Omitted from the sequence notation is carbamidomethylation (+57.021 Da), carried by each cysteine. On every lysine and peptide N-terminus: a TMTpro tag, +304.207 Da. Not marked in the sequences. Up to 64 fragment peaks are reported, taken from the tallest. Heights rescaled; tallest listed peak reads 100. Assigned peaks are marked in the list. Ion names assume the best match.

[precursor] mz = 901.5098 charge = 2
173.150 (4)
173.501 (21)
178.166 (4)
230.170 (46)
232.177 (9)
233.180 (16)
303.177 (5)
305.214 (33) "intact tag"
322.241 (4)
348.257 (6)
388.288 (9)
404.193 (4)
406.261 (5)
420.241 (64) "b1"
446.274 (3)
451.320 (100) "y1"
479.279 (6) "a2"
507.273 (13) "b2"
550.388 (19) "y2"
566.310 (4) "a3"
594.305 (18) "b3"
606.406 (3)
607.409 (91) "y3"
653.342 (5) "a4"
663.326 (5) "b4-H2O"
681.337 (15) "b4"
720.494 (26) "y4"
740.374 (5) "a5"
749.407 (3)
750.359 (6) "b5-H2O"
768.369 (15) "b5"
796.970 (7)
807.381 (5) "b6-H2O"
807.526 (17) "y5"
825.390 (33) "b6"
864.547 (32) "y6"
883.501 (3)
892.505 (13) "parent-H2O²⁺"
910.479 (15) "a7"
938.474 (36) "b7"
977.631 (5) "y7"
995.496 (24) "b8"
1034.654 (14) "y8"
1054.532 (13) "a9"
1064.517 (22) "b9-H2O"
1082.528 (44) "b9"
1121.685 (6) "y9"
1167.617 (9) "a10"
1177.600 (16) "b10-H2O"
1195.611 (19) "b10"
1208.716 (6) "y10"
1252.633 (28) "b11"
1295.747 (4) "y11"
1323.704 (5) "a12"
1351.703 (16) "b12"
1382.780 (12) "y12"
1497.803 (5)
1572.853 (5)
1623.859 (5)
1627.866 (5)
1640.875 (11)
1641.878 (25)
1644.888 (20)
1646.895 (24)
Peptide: DSSSSGLGSIGVK
Chance of being right: 99%
Modifications: only the fixed ones
Formula: C64[13C]14H134N16[15N]4O27
Calculated monoisotopic mass: 1801.0078 Da
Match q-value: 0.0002
Protein: Splicing factor, arginine/serine-rich 19 (Scaf1, Q63624)
Position in protein: 802-814
Taxon: Rattus norvegicus
Measured neutral mass: 1801.005 Da
Residues whose order the peaks leave open: none

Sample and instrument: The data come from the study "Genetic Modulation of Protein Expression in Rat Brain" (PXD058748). This one is from Rattus norvegicus. Sample details: material: whole brain. Proteins were cut into peptides with trypsin. Fragmentation by HCD; spectra measured on Orbitrap Fusion.